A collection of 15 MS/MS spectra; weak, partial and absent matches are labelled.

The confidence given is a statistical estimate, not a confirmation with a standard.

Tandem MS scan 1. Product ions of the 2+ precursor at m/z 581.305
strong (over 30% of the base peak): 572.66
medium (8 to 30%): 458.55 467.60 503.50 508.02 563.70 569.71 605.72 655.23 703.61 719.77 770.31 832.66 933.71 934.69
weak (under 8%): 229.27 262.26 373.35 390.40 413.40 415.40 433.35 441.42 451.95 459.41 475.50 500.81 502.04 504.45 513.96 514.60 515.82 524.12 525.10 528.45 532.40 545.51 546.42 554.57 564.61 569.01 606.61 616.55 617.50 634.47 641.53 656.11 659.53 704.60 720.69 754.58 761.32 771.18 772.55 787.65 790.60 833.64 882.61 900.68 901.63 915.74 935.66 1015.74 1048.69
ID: LDTESLLQDK, probability 0.99
Peak assignments:
m/z 262.26: y2
m/z 390.40: y3
m/z 503.50: y4
m/z 616.55: y5
m/z 703.61: y6
m/z 832.66: y7
m/z 933.71: y8
m/z 467.60: y8^2
m/z 1048.69: y9
m/z 229.27: b2
m/z 459.41: b4
m/z 546.42: b5
m/z 659.53: b6
m/z 772.55: b7
m/z 900.68: b8
m/z 1015.74: b9
m/z 373.35: y3-NH3
m/z 915.74: y8-H2O
m/z 458.55: y8-H2O^2
m/z 441.42: b4-H2O
m/z 528.45: b5-H2O
m/z 641.53: b6-H2O
m/z 754.58: b7-H2O
m/z 882.61: b8-H2O
m/z 572.66: precursor-H2O^2
m/z 504.45: y4 M+1
m/z 704.60: y6 M+1
m/z 833.64: y7 M+1
m/z 901.63: b8 M+1
m/z 934.69: y8 M+1

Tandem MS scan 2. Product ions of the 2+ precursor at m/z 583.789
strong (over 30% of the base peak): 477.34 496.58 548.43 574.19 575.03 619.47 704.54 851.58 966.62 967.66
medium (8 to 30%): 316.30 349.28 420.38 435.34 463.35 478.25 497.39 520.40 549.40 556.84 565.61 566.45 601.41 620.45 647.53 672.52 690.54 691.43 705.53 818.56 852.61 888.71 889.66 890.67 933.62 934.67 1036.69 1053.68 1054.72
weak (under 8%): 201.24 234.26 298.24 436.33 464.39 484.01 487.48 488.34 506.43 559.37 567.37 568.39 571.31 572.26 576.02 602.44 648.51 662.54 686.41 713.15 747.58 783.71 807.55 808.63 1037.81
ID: LSDFGVAGADSK, probability 0.99
Peak assignments:
m/z 234.26: y2
m/z 349.28: y3
m/z 420.38: y4
m/z 477.34: y5
m/z 548.43: y6
m/z 647.53: y7
m/z 704.54: y8
m/z 851.58: y9
m/z 966.62: y10
m/z 484.01: y10^2
m/z 1053.68: y11
m/z 201.24: b2
m/z 316.30: b3
m/z 463.35: b4
m/z 520.40: b5
m/z 619.47: b6
m/z 690.54: b7
m/z 747.58: b8
m/z 818.56: b9
m/z 933.62: b10
m/z 686.41: y8-H2O
m/z 1036.69: y11-NH3
m/z 298.24: b3-H2O
m/z 601.41: b6-H2O
m/z 672.52: b7-H2O
m/z 435.34: a4
m/z 662.54: a7
m/z 575.03: precursor-H2O^2
m/z 464.39: b4 M+1
m/z 478.25: y5 M+1
m/z 549.40: y6 M+1
m/z 620.45: b6 M+1
m/z 648.51: y7 M+1
m/z 691.43: b7 M+1
m/z 705.53: y8 M+1
m/z 852.61: y9 M+1
m/z 934.67: b10 M+1
m/z 967.66: y10 M+1
m/z 1037.81: y11-NH3 M+1
m/z 1054.72: y11 M+1

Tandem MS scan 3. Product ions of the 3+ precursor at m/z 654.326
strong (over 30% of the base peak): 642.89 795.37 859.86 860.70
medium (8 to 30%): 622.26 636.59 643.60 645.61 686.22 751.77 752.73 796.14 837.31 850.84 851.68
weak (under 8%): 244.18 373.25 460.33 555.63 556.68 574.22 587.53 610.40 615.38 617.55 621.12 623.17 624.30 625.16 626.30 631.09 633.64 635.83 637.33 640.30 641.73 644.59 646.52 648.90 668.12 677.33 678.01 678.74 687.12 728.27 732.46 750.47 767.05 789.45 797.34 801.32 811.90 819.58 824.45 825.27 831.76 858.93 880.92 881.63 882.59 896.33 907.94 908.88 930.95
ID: DQESMQPLFNFLQVHK, probability 0.90
Peak assignments:
m/z 622.26: y10^2
m/z 686.22: y11^2
m/z 751.77: y12^2
m/z 795.37: y13^2
m/z 859.86: y14^2
m/z 244.18: b2
m/z 373.25: b3
m/z 850.84: y14-H2O^2 or y14-NH3^2

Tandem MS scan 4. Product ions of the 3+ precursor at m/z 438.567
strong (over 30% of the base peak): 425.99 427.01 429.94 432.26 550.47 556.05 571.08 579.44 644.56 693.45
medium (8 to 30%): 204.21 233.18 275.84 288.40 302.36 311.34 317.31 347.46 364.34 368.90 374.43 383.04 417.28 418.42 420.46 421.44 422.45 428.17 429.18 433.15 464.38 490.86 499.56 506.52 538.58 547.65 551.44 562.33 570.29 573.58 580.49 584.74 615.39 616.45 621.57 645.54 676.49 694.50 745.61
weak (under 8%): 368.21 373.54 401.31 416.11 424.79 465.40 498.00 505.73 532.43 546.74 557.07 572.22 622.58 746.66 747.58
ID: HILGEANDFIGK, probability 0.99
Peak assignments:
m/z 204.21: y2
m/z 317.31: y3
m/z 464.38: y4
m/z 579.44: y5
m/z 693.45: y6
m/z 347.46: y6^2
m/z 383.04: y7^2
m/z 364.34: b3
m/z 421.44: b4
m/z 550.47: b5
m/z 275.84: b5^2
m/z 311.34: b6^2
m/z 368.21: b7^2
m/z 425.99: b8^2
m/z 499.56: b9^2
m/z 556.05: b10^2
m/z 747.58: y7-NH3
m/z 465.40: y4 M+1
m/z 551.44: b5 M+1
m/z 580.49: y5 M+1
m/z 694.50: y6 M+1

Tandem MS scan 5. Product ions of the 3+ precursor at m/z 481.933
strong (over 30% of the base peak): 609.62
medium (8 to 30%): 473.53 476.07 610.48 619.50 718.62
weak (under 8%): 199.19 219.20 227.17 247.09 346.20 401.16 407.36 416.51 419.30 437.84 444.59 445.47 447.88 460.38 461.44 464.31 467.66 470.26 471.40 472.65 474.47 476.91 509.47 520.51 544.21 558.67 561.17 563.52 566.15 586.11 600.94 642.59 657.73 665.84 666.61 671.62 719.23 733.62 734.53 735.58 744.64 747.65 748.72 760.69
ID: LISLEDVEDVRR, probability 0.95
Peak assignments:
m/z 509.47: y8^2
m/z 609.62: y10^2
m/z 665.84: y11^2
m/z 227.17: b2
m/z 199.19: a2
m/z 476.07: precursor-H2O^3

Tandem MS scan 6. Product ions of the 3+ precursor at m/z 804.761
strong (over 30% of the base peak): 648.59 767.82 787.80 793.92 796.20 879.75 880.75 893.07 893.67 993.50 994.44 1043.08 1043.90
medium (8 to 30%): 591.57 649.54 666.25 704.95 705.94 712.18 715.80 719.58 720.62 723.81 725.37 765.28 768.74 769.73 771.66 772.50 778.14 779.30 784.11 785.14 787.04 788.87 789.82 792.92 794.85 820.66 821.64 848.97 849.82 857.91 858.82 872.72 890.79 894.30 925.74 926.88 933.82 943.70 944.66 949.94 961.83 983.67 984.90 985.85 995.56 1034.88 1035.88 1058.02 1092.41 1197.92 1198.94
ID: NDVVSLAQGVVHWQPPPQALEK, probability 0.90
Peak assignments:
m/z 879.75: y8
m/z 793.92: y14^2
m/z 893.07: y16^2
m/z 993.50: y18^2
m/z 1092.41: y20^2
m/z 767.82: b14^2
m/z 880.75: y8 M+1

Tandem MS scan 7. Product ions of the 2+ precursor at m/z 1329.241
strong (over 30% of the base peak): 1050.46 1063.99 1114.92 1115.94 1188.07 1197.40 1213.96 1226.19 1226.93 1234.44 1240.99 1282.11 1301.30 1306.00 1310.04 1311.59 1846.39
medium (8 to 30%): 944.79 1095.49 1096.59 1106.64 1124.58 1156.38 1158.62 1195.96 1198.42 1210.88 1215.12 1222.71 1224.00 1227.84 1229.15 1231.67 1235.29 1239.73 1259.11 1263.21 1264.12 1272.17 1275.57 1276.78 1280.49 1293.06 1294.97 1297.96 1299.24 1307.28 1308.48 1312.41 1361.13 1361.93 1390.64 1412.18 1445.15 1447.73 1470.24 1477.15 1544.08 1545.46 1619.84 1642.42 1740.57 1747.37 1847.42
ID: SINMIPGVVESGLFVGIANTVLVATR, probability 0.90
Peak assignments:
m/z 944.79: y9
m/z 1114.92: y11
m/z 1213.96: y12
m/z 1361.13: y13
m/z 1747.37: y17
m/z 1846.39: y18
m/z 1050.46: y21^2
m/z 1297.96: b13
m/z 1445.15: b14
m/z 1544.08: b15
m/z 1195.96: y12-H2O
m/z 1115.94: y11 M+1
m/z 1215.12: y12 M+1
m/z 1847.42: y18 M+1

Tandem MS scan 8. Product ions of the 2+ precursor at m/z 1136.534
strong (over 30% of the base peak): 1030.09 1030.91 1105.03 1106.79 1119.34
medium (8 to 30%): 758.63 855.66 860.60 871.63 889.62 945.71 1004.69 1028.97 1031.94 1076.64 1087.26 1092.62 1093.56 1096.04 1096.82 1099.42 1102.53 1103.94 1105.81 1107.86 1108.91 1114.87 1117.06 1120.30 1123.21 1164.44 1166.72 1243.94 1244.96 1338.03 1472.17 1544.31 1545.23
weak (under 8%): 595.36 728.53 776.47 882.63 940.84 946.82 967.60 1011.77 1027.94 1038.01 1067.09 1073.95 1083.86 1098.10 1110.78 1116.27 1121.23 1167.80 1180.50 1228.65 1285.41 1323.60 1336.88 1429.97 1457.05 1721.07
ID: GGYFEM[Oxidation]TNIHPQTVEELYK, probability 0.60
Peak assignments:
m/z 1106.79: y9
m/z 1243.94: y10
m/z 1166.72: b10
m/z 1721.07: b15
m/z 1099.42: y18-H2O^2
m/z 1011.77: b9-H2O
m/z 1107.86: y9 M+1
m/z 1167.80: b10 M+1

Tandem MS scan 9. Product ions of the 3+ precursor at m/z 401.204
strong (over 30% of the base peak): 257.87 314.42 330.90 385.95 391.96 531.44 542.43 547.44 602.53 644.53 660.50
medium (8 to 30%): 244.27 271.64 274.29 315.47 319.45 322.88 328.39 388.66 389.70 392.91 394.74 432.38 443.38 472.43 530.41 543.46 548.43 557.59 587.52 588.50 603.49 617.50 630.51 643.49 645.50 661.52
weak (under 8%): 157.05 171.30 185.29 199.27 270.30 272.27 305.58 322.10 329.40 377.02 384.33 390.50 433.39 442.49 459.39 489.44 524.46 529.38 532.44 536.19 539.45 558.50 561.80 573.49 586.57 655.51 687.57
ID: SFHAVLDNNGK, probability 0.99
Peak assignments:
m/z 432.38: y4
m/z 547.44: y5
m/z 274.29: y5^2
m/z 660.50: y6
m/z 330.90: y6^2
m/z 443.38: b4
m/z 542.43: b5
m/z 271.64: b5^2
m/z 655.51: b6
m/z 328.39: b6^2
m/z 385.95: b7^2
m/z 319.45: b6-H2O^2
m/z 433.39: y4 M+1
m/z 543.46: b5 M+1
m/z 548.43: y5 M+1
m/z 661.52: y6 M+1

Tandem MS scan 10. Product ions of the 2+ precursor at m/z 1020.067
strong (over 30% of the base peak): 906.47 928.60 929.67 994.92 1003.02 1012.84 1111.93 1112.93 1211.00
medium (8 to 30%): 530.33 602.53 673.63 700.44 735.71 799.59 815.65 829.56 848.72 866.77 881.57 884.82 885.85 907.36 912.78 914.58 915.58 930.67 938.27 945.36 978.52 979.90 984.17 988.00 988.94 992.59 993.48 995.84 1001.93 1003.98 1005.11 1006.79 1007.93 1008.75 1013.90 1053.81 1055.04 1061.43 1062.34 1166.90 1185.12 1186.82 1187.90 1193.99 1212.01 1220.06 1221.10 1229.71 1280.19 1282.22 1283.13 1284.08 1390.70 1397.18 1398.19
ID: IDPWMDAVVPGTVLATLLK, probability 0.90
Peak assignments:
m/z 1012.84: y10
m/z 1111.93: y11
m/z 1211.00: y12
m/z 906.47: y17^2
m/z 829.56: b7
m/z 928.60: b8
m/z 929.67: b8 M+1
m/z 1013.90: y10 M+1
m/z 1112.93: y11 M+1
m/z 1212.01: y12 M+1

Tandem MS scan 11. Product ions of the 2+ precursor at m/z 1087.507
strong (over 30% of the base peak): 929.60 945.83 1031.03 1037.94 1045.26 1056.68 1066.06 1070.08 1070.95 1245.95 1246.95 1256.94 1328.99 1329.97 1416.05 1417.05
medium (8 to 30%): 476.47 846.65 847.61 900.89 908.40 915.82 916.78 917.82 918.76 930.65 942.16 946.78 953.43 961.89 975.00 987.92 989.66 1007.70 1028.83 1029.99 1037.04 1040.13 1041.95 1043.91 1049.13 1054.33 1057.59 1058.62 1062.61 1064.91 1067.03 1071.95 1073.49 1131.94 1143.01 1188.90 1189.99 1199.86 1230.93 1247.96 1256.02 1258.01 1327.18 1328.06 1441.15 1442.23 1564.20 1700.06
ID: DFM[Oxidation]DSFGLGGWVEQISELK, probability 0.90
Peak assignments:
m/z 476.47: y4
m/z 846.65: y7
m/z 945.83: y8
m/z 1131.94: y9
m/z 1188.90: y10
m/z 1245.95: y11
m/z 1416.05: y13
m/z 929.60: b8
m/z 930.65: b8 M+1
m/z 946.78: y8 M+1
m/z 1189.99: y10 M+1

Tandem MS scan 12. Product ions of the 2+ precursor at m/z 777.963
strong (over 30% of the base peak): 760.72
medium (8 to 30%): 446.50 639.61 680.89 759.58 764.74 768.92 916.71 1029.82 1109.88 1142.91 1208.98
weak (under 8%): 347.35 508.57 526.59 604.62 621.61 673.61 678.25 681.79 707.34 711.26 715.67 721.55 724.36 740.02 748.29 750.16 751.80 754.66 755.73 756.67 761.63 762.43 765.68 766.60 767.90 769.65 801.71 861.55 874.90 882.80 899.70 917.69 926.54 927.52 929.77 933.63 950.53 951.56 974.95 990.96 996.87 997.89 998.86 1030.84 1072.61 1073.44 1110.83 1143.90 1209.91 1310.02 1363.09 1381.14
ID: SLLVLLDQNIVTAR, probability 0.99
Peak assignments:
m/z 347.35: y3
m/z 446.50: y4
m/z 673.61: y6
m/z 801.71: y7
m/z 916.71: y8
m/z 1029.82: y9
m/z 1142.91: y10
m/z 678.25: y12^2
m/z 526.59: b5
m/z 639.61: b6
m/z 754.66: b7
m/z 882.80: b8
m/z 996.87: b9
m/z 1109.88: b10
m/z 1208.98: b11
m/z 1310.02: b12
m/z 1381.14: b13
m/z 899.70: y8-NH3
m/z 508.57: b5-H2O
m/z 1363.09: b13-H2O
m/z 768.92: precursor-H2O^2
m/z 917.69: y8 M+1
m/z 1030.84: y9 M+1
m/z 1110.83: b10 M+1
m/z 1143.90: y10 M+1
m/z 1209.91: b11 M+1

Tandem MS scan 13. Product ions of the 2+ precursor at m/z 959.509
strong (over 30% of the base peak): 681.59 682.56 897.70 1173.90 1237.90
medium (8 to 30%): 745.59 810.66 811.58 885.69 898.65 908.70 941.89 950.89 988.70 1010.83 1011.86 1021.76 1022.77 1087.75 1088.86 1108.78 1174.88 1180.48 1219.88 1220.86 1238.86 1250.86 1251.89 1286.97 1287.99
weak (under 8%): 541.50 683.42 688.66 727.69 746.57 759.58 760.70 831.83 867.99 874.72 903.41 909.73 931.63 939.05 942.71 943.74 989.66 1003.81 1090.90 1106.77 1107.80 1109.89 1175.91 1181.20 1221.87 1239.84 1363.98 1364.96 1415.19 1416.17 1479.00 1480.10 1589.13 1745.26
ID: SPATFQIYISEPPGVGVR, probability 0.90
Peak assignments:
m/z 681.59: y7
m/z 810.66: y8
m/z 897.70: y9
m/z 1010.83: y10
m/z 1173.90: y11
m/z 1286.97: y12
m/z 745.59: b7
m/z 908.70: b8
m/z 1021.76: b9
m/z 1108.78: b10
m/z 1237.90: b11
m/z 727.69: b7-H2O
m/z 1003.81: b9-H2O
m/z 1090.90: b10-H2O
m/z 1219.88: b11-H2O
m/z 950.89: precursor-H2O^2
m/z 682.56: y7 M+1
m/z 746.57: b7 M+1
m/z 811.58: y8 M+1
m/z 898.65: y9 M+1
m/z 909.73: b8 M+1
m/z 1011.86: y10 M+1
m/z 1022.77: b9 M+1
m/z 1109.89: b10 M+1
m/z 1174.88: y11 M+1
m/z 1220.86: b11-H2O M+1
m/z 1238.86: b11 M+1
m/z 1287.99: y12 M+1

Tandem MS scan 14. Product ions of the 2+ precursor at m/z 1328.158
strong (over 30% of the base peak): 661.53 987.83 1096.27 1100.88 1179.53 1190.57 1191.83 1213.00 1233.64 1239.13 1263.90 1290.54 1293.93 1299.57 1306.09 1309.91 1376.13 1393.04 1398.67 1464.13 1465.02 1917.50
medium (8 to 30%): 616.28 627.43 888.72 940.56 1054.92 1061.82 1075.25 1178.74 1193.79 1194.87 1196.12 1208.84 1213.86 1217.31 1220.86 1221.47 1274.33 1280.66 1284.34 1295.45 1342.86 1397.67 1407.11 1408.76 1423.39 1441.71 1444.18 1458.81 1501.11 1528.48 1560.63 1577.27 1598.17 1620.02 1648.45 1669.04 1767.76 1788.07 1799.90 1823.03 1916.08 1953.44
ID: FDDVEEVSSALAEYIVQVSNEAIK, probability 0.90
Peak assignments:
m/z 661.53: y6
m/z 888.72: y8
m/z 987.83: y9
m/z 1100.88: y10
m/z 1393.04: y12
m/z 1464.13: y13
m/z 1577.27: y14
m/z 1669.04: b15
m/z 1061.82: b10-H2O
m/z 1263.90: y11 or b12
m/z 1465.02: y13 M+1

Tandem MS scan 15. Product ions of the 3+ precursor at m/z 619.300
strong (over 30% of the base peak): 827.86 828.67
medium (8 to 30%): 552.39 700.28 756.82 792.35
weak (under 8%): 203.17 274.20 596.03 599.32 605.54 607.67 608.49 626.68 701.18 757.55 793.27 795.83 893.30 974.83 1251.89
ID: AMAALM[Oxidation]PIFQFYGHDK, probability 0.90
Peak assignments:
m/z 1251.89: y10
m/z 700.28: y11^2
m/z 756.82: y12^2
m/z 792.35: y13^2
m/z 827.86: y14^2
m/z 552.39: y14^3
m/z 596.03: y15^3
m/z 203.17: b2
m/z 274.20: b3

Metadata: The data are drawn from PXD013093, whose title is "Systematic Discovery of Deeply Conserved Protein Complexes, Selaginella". Sampled organism(s): Selaginella moellendorffii. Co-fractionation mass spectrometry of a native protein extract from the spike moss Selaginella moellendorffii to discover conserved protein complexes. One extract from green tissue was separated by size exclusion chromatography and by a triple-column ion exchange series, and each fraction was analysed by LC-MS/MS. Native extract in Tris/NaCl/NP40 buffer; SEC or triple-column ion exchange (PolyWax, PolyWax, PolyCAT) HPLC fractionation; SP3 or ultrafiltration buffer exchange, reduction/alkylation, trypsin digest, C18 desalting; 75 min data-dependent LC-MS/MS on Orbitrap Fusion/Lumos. The proteins were cleaved with trypsin. Spectrometer: Orbitrap Fusion Lumos. Low-resolution MS/MS; allow 0.5 m/z on fragment masses.